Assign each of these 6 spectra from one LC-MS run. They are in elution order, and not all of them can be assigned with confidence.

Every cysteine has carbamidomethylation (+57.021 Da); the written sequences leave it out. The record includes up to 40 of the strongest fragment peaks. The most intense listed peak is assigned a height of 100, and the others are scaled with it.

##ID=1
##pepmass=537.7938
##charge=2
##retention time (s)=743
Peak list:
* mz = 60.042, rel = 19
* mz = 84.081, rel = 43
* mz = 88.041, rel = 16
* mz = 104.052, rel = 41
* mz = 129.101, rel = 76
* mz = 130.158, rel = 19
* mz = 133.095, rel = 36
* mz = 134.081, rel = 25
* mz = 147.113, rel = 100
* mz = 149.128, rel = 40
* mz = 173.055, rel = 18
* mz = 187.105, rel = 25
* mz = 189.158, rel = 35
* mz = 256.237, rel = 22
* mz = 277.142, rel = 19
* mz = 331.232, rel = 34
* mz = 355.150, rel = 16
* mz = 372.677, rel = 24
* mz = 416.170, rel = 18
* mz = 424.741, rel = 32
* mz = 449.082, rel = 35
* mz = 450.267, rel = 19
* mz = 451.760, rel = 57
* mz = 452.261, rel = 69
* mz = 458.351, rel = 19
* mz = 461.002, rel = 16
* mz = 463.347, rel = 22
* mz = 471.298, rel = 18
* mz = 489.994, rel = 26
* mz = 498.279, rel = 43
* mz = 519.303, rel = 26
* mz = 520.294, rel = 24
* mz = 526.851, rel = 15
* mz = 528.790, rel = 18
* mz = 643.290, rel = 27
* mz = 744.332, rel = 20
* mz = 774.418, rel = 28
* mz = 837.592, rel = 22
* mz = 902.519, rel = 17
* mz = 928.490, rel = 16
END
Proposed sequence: GDKDVQTAIK
Est. probability: 90%
Peak identities: 147.113 is y1+, 331.232 is y3+, 774.418 is y7+, 902.519 is y8+, 451.760 is y8++, 173.055 is b2+, 416.170 is b4+, 643.290 is b6+, 372.677 is b7++, 928.490 is b9+, 129.101 is y1-H2O+, 528.790 is p-H2O++, 84.081 is immonium K-NH3

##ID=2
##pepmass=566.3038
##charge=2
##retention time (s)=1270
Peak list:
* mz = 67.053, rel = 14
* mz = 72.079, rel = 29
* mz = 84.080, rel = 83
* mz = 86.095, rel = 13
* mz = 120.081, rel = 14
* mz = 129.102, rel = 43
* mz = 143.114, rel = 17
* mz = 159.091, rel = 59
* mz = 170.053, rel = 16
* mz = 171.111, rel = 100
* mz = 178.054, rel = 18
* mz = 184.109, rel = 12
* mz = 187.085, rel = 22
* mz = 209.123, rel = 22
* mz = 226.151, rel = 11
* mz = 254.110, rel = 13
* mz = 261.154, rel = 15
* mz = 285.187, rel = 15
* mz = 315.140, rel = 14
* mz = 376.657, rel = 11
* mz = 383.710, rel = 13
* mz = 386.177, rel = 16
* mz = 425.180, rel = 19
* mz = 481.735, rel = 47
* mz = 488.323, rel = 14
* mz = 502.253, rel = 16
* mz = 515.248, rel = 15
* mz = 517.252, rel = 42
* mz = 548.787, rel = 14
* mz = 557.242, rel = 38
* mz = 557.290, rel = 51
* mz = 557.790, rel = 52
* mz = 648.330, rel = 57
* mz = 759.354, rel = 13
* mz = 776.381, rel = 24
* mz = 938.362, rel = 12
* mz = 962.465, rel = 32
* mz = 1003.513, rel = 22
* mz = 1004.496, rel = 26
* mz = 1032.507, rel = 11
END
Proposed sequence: KPSSDESLLR
Est. probability: 90%
Peak identities: 488.323 is y4+, 1003.513 is y9+, 502.253 is y9++, 226.151 is b2+, 515.248 is b5+, 285.187 is a3+, 557.290 is p-H2O++, 557.790 is p-NH3++, 84.080 is immonium K-NH3, 86.095 is immonium L/I

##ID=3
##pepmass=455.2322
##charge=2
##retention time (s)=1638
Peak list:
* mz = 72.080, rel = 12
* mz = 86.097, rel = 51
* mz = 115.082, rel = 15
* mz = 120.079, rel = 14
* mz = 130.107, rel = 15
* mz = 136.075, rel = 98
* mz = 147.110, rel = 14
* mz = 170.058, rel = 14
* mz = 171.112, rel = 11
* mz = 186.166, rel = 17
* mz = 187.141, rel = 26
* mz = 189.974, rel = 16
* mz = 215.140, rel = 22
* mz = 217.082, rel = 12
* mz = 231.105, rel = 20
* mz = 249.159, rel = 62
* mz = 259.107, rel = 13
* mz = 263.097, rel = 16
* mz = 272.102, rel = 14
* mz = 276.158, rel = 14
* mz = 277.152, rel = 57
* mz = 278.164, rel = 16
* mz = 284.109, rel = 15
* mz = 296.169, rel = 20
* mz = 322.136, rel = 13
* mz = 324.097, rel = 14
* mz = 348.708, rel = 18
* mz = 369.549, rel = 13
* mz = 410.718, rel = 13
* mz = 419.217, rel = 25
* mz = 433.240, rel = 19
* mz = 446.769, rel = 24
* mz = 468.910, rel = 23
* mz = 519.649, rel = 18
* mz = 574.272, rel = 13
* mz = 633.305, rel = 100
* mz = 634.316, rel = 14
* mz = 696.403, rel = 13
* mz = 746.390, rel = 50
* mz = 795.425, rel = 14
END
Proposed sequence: YLEEVEK
Est. probability: 75%
Peak identities: 147.110 is y1+, 276.158 is y2+, 633.305 is y5+, 746.390 is y6+, 277.152 is b2+, 634.316 is b5+, 249.159 is a2+, 72.080 is immonium V, 86.097 is immonium L/I, 136.075 is immonium Y

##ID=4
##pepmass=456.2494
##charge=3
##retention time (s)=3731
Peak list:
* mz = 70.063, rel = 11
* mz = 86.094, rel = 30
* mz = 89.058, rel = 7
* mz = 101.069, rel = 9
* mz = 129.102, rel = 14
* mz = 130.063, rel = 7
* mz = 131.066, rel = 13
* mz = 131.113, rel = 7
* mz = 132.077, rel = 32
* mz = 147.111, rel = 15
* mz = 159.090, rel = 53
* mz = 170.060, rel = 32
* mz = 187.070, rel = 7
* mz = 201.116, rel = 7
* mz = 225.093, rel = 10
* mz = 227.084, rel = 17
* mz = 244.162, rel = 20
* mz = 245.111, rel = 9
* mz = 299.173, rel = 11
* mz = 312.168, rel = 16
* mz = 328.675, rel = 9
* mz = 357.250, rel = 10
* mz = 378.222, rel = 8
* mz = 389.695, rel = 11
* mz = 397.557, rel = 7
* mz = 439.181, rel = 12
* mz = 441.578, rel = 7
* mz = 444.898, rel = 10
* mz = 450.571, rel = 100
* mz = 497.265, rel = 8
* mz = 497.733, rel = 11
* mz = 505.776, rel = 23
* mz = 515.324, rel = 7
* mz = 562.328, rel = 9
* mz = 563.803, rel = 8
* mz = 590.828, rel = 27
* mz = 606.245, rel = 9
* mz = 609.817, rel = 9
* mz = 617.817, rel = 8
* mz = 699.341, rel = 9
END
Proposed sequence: WGLQMGHSILPK
Est. probability: 99%
Peak identities: 147.111 is y1+, 244.162 is y2+, 357.250 is y3+, 505.776 is y9++, 562.328 is y10++, 590.828 is y11++, 129.102 is y1-H2O+, 497.265 is y9-NH3++, 450.571 is p-NH3+++, 299.173 is int. GLQ, 70.063 is immonium P, 86.094 is immonium L/I, 101.069 is immonium Q, 159.090 is immonium W

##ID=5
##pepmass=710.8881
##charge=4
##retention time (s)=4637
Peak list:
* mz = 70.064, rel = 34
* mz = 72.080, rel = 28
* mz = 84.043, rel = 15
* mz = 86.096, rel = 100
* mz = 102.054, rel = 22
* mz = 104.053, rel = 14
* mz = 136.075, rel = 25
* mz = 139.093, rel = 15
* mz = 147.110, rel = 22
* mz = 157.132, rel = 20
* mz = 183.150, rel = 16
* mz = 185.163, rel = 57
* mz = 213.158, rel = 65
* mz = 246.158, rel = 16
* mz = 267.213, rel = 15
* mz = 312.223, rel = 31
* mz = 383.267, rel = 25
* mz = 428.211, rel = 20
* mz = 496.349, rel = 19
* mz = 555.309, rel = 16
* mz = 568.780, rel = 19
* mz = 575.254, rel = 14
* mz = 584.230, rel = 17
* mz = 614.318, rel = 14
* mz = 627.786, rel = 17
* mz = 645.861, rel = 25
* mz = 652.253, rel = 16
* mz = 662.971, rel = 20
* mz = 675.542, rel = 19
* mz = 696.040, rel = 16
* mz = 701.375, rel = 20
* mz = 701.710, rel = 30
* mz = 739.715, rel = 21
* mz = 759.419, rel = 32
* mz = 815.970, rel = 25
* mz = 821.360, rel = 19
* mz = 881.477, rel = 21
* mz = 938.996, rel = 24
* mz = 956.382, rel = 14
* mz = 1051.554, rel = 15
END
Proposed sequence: VIVAIENPQDMIVQSARPYGQTAVLK
Est. probability: 90%
Peak identities: 147.110 is y1+, 645.861 is y12++, 759.419 is y14++, 815.970 is y15++, 881.477 is y16++, 938.996 is y17++, 1051.554 is y19++, 701.375 is y19+++, 213.158 is b2+, 312.223 is b3+, 383.267 is b4+, 496.349 is b5+, 185.163 is a2+, 428.211 is int. AIEN, 70.064 is immonium P, 72.080 is immonium V, 84.043 is immonium E-H2O, 86.096 is immonium L/I, 102.054 is immonium E, 104.053 is immonium M, 136.075 is immonium Y, 701.710 is y19+++ M+1

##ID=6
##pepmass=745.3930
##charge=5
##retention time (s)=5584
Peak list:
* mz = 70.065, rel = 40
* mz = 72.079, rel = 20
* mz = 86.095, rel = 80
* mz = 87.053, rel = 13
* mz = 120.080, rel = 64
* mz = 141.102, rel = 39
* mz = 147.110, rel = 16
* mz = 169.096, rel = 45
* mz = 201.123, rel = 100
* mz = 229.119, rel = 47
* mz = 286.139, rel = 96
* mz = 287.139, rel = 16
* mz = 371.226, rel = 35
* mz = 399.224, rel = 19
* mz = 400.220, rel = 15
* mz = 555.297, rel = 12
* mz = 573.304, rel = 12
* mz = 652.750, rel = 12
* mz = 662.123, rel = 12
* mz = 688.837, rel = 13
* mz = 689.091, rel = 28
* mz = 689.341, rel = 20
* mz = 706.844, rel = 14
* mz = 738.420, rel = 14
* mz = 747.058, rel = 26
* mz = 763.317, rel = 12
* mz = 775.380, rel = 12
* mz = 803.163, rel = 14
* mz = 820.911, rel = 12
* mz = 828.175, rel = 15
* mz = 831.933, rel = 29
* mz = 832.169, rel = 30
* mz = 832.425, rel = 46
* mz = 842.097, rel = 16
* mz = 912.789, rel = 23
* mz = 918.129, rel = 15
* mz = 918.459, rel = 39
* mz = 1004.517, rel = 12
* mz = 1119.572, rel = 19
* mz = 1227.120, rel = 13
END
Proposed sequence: DLGLPAIGFSPMANTPILLHDHNEFLNKDEYLK
Est. probability: 90%
Peak identities: 147.110 is y1+, 706.844 is y11++, 775.380 is y12++, 1119.572 is y18++, 1227.120 is y20++, 842.097 is y21+++, 918.129 is y23+++, 229.119 is b2+, 286.139 is b3+, 399.224 is b4+, 201.123 is a2+, 371.226 is a4+, 141.102 is int. PA-CO, 169.096 is int. PA, 573.304 is int. PAIGFS, 70.065 is immonium P, 86.095 is immonium L/I, 120.080 is immonium F, 918.459 is y23+++ M+1

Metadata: The biological source of the sample is Morus alba. Digest: trypsin. The fragmentation method was CID, and the measurements were made on 6550 iFunnel Q-TOF LC/MS.